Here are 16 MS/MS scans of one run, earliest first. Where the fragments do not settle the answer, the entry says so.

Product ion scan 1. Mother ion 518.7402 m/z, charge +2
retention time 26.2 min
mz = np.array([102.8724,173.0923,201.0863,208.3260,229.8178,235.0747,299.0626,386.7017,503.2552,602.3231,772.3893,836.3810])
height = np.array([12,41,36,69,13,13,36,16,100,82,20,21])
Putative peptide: AESM[+15.9949]VGAAER, strong, 90%
Precursor neutral mass: 1035.466 Da
Peak assignments:
173.0923  a2
201.0863  b2
235.0747  internal-SM[+15.9949]
503.2552  y5
602.3231  y6
772.3893  y8-CH4SO
836.3810  y8

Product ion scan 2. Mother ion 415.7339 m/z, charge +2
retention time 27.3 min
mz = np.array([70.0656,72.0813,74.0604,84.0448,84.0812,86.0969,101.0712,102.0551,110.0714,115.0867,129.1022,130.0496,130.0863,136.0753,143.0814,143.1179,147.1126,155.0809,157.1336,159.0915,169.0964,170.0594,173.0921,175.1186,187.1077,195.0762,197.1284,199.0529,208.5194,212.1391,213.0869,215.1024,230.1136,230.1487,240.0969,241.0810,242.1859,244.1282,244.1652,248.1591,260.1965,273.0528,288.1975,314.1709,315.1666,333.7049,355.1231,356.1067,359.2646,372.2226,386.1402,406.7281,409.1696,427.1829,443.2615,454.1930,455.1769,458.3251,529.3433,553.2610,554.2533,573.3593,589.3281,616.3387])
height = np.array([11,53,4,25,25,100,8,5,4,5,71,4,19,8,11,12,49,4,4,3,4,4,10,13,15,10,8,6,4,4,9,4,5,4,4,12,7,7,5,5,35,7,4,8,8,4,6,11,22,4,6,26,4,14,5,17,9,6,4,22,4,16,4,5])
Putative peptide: QEDVVLK, very strong, 99%
Precursor neutral mass: 829.453 Da
Peak assignments:
72.0813  imm. V
84.0448  imm. E-H2O
84.0812  imm. K-NH3
86.0969  imm. L/I
101.0712  a1
102.0551  imm. E
129.1022  y1-H2O
130.0863  y1-NH3
147.1126  y1
187.1077  internal-DV-CO
215.1024  internal-DV
230.1136  a2
240.0969  b2-H2O
241.0810  b2-NH3
242.1859  y2-H2O
260.1965  y2
314.1709  internal-DVV
355.1231  b3-H2O
356.1067  b3-NH3
359.2646  y3
406.7281  p-H2O++
454.1930  b4-H2O
455.1769  b4-NH3
553.2610  b5-H2O
573.3593  y5

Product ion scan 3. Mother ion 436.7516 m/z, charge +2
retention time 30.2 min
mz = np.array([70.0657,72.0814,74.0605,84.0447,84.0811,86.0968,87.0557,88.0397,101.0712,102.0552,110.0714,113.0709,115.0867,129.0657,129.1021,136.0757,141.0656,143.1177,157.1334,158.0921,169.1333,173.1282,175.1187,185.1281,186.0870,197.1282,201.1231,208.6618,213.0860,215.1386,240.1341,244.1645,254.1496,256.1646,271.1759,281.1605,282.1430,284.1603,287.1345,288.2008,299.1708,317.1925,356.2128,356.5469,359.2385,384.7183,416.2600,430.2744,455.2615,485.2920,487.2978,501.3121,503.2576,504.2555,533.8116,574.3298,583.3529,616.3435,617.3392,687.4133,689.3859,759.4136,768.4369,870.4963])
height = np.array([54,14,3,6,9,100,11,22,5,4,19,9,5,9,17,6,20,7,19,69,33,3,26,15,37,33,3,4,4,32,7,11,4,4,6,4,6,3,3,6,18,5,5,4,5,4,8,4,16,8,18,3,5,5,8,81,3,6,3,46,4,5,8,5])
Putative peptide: NALSAQLR, very strong, 99%
Precursor neutral mass: 871.489 Da
Peak assignments:
84.0447  imm. Q-NH3
86.0968  imm. L/I
87.0557  a1
101.0712  imm. Q
157.1334  internal-AL-CO
158.0921  a2
173.1282  internal-LS-CO
175.1187  y1
185.1281  internal-AL
186.0870  b2
201.1231  internal-LS
271.1759  a3
281.1605  b3-H2O
282.1430  b3-NH3
287.1345  internal-SAQ
288.2008  y2
299.1708  b3
416.2600  y3
487.2978  y4
574.3298  y5
687.4133  y6

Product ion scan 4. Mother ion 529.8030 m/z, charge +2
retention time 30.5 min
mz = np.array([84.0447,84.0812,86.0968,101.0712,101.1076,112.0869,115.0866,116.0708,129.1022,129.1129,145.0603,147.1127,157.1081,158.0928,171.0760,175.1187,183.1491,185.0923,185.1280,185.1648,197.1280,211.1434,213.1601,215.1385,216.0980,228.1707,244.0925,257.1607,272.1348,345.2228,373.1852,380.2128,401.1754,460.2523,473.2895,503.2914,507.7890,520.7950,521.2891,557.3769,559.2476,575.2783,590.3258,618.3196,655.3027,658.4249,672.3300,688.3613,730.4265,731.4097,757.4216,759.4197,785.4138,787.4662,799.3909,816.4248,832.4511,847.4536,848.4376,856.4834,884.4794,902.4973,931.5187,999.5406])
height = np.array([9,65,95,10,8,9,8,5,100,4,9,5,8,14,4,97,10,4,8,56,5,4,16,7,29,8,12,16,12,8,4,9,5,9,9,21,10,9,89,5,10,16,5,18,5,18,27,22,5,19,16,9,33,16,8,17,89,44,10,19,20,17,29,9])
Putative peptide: RDETGLLVR, very strong, 99%
Precursor neutral mass: 1057.591 Da
Peak assignments:
84.0447  imm. E-H2O
86.0968  imm. L/I
112.0869  imm. R-NH3
129.1129  a1
157.1081  y1-H2O
158.0928  y1-NH3
175.1187  y1
257.1607  y2-NH3
272.1348  b2
373.1852  a3
401.1754  b3
520.7950  p-H2O++
521.2891  p-NH3++
557.3769  y5
559.2476  b5
655.3027  b6-NH3
658.4249  y6
672.3300  b6
757.4216  a7
785.4138  b7
787.4662  y7
856.4834  a8
884.4794  b8
902.4973  y8
Likely co-fragmented peptide: KVTLDINTR, 2+, precursor 530.31. Ions: b2 228.1707, y4 503.2914, y5 618.3196, y7 832.4511, y8 931.5187

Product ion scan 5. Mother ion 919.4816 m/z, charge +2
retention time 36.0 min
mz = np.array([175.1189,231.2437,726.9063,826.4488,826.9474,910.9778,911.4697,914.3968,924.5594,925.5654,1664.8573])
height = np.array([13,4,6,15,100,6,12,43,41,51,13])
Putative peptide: ADAEQAGRDPQALGVALR, weak, 60%
Precursor neutral mass: 1836.949 Da
Peak assignments:
175.1189  y1
826.4488  y16++
910.9778  p-NH3++
914.3968  b9
924.5594  y9

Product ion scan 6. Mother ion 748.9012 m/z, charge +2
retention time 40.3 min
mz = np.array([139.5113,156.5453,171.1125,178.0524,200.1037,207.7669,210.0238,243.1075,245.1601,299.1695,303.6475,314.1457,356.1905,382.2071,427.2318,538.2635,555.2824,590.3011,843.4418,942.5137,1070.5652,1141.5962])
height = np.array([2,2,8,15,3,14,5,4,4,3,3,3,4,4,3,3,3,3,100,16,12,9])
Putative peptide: LGGQAQVPGVAGTWR, strong, 90%
Precursor neutral mass: 1495.788 Da
Peak assignments:
171.1125  b2
200.1037  internal-QA
243.1075  internal-GGQ
299.1695  internal-AQV
314.1457  internal-GGQA
356.1905  b4
382.2071  internal-QVPG
427.2318  b5
538.2635  b6-NH3
555.2824  b6
590.3011  y5
843.4418  y8
942.5137  y9
1070.5652  y10
1141.5962  y11

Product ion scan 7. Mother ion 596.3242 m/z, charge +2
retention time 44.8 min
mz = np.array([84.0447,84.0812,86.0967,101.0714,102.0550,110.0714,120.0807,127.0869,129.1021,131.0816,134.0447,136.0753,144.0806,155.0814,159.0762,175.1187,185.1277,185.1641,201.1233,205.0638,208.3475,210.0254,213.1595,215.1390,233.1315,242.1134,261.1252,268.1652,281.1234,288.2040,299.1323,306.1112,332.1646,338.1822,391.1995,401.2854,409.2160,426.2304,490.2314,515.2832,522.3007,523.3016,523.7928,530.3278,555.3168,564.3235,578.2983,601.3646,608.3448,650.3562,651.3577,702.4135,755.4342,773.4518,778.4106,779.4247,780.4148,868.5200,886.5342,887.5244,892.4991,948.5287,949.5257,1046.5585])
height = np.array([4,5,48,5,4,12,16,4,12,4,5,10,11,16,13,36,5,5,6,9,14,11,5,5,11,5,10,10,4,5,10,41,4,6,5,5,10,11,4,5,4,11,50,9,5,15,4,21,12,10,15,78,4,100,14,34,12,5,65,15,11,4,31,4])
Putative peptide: TGM[+15.9949]LATAEIIR, very strong, 99%
Precursor neutral mass: 1190.634 Da
Peak assignments:
84.0447  imm. E-H2O
86.0967  imm. L/I
102.0550  imm. E
131.0816  a2
159.0762  b2
175.1187  y1
185.1277  internal-LA
205.0638  internal-GM[+15.9949]
233.1315  internal-M[+15.9949]L-CO
261.1252  internal-M[+15.9949]L
288.2040  y2
306.1112  b3
332.1646  internal-M[+15.9949]LA
401.2854  y3
490.2314  b5
530.3278  y4
564.3235  p-CH4SO++
601.3646  y5
702.4135  y6
755.4342  y7-H2O
773.4518  y7
868.5200  y8-H2O
886.5342  y8
Likely co-fragmented peptide: SGPGLQQLAYR, 2+, precursor 595.32. Ions: b3 242.1134, b4 299.1323, y2 338.1822, y3 409.2160, y4 522.3007, y5 650.3562, y8 948.5287

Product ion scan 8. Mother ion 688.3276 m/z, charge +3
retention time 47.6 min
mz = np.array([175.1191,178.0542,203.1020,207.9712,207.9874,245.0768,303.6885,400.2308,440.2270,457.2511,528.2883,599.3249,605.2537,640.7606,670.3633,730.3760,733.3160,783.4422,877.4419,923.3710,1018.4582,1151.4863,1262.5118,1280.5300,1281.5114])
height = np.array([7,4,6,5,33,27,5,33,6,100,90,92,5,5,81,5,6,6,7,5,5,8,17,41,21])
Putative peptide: TEGTASFGDGLDELAAAGPAGR, strong, 90%
Precursor neutral mass: 2061.961 Da
Peak assignments:
175.1191  y1
203.1020  a2
245.0768  internal-DE
400.2308  y4
440.2270  y5-NH3
457.2511  y5
528.2883  y6
599.3249  y7
670.3633  y8
733.3160  b8-H2O
783.4422  y9
923.3710  b10
1151.4863  b12
1262.5118  b13-H2O
1280.5300  b13

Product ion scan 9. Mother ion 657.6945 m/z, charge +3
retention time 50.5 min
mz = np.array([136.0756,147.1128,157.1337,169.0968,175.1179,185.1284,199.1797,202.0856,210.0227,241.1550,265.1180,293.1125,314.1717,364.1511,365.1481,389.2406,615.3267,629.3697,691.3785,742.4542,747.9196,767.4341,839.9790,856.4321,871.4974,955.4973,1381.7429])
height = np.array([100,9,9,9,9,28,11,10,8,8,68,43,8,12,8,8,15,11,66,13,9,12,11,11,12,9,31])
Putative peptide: YEALLPAVEKLEPELEK, strong, 90%
Precursor neutral mass: 1970.062 Da
Peak assignments:
136.0756  imm. Y
147.1128  y1
157.1337  internal-AL-CO
169.0968  internal-PA
185.1284  internal-AL
265.1180  a2
293.1125  b2
314.1717  internal-EAL
364.1511  b3
389.2406  y3
615.3267  y5
691.3785  y12++
747.9196  y13++
839.9790  y15++
1381.7429  y12

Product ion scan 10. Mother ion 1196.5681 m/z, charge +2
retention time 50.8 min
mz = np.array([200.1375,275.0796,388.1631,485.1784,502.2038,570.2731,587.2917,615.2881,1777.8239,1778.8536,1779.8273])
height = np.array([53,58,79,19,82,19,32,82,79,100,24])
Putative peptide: AWPM[+15.9949]IRFEVTEEPSAGVDGER, weak, 60%
Precursor neutral mass: 2391.122 Da
Peak assignments:
502.2038  b4
615.2881  b5
1777.8239  y16

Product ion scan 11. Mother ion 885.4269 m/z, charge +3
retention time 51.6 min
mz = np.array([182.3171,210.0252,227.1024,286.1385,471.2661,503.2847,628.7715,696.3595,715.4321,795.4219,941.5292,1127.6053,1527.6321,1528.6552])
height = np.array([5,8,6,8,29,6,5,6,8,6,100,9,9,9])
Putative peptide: GLDPVEHSEEYEAAWPEVLEQVK, strong, 90%
Precursor neutral mass: 2653.259 Da
Peak assignments:
227.1024  internal-PE
286.1385  b3
471.2661  y8++
503.2847  y4
628.7715  b11++
715.4321  y6
941.5292  y8
1127.6053  y9

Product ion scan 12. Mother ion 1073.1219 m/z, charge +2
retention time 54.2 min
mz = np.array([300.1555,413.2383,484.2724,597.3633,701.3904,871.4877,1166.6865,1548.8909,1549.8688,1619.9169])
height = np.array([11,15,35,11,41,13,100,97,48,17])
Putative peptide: LADLLAPEGVPVVAVPIAGSTR, strong, 90%
Precursor neutral mass: 2144.229 Da
Peak assignments:
300.1555  b3
413.2383  b4
597.3633  b6
701.3904  y7
871.4877  y9
1166.6865  y12
1548.8909  y16
1619.9169  y17

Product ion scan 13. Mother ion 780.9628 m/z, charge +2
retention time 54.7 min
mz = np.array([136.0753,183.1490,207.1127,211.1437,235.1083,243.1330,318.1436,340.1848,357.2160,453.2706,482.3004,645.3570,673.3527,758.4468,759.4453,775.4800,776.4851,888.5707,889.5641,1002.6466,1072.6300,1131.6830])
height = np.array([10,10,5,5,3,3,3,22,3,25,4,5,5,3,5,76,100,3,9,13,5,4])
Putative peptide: GYPLELIPPVPLPR, strong, 90%
Precursor neutral mass: 1559.911 Da
Peak assignments:
136.0753  imm. Y
318.1436  b3
340.1848  internal-PLE
453.2706  internal-PLEL
645.3570  a6
673.3527  b6
758.4468  y7-NH3
775.4800  y7
888.5707  y8

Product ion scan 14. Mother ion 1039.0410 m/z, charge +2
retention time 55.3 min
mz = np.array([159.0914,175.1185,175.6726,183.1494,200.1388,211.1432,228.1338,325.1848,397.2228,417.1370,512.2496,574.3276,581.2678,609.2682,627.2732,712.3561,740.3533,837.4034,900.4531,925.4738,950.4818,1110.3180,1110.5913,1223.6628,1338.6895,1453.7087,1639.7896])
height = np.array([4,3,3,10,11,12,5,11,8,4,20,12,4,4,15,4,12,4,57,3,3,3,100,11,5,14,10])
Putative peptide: NLPLWDDLPIPNDTANLR, very strong, 99%
Precursor neutral mass: 2076.067 Da
Peak assignments:
159.0914  imm. W
175.1185  y1
183.1494  internal-LP-CO
200.1388  a2
211.1432  internal-LP
228.1338  b2
325.1848  b3
397.2228  internal-PLW
417.1370  internal-WDD
512.2496  internal-PLWD
574.3276  y5
627.2732  internal-PLWDD
740.3533  internal-PLWDDL
900.4531  y8
925.4738  y16++
1110.5913  y10
1223.6628  y11
1338.6895  y12
1453.7087  y13
1639.7896  y14

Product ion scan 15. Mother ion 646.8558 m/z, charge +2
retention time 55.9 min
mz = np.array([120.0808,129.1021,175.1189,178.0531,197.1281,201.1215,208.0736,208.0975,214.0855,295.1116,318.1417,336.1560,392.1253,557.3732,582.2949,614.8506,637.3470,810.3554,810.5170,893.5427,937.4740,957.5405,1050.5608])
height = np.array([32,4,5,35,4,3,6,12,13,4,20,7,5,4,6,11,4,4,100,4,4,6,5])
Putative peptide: TSFM[+15.9949]PGVLLGVR, strong, 90%
Precursor neutral mass: 1291.697 Da
Peak assignments:
120.0808  imm. F
175.1189  y1
295.1116  internal-FM[+15.9949]
318.1417  b3-H2O
336.1560  b3
557.3732  y5
614.8506  p-CH4SO++
810.5170  y8
957.5405  y9

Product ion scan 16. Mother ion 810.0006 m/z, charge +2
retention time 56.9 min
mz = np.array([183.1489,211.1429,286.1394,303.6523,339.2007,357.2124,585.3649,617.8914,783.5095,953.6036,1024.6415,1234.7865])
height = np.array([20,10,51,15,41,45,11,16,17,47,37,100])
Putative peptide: LDGVPLAGLVVSPLLR, strong, 90%
Precursor neutral mass: 1617.987 Da
Peak assignments:
183.1489  internal-PL-CO
211.1429  internal-PL
286.1394  b3
339.2007  internal-PLAG
585.3649  y5
617.8914  y12++
783.5095  y7
953.6036  y9
1024.6415  y10
1234.7865  y12

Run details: Source organism: Amycolatopsis mediterranei S699. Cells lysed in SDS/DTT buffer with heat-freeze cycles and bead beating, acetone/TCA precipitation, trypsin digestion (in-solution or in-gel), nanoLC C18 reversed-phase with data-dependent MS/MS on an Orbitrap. The protease used was trypsin. Spectra were acquired on Q Exactive.